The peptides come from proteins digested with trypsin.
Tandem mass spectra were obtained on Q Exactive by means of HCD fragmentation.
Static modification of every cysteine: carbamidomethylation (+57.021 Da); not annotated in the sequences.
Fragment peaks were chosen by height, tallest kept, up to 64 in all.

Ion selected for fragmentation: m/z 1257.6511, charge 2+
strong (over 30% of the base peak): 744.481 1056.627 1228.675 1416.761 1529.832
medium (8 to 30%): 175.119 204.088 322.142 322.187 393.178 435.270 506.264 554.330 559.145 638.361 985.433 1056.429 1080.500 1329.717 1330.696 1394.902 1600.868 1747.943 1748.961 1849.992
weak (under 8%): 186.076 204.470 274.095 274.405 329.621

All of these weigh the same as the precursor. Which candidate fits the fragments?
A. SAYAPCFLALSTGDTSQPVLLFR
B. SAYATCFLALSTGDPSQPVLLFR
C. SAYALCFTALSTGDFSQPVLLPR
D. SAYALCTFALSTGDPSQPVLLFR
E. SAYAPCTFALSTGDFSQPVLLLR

(D)
How many b and y ions does each candidate match? 6 for A, 13 for B, 11 for C, 15 for D and 3 for E.

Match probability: 0.99
Identified fragments: y1 175.119, b3 322.142, y2 322.187, b4 393.178, y3 435.270, b5 506.264, y6 744.481, b9 985.433, y9 1056.627, b10-H2O 1080.500, y11 1228.675, y12 1329.717, y13 1416.761, y14 1529.832, y15 1600.868, y16 1747.943, y16 iso1 1748.961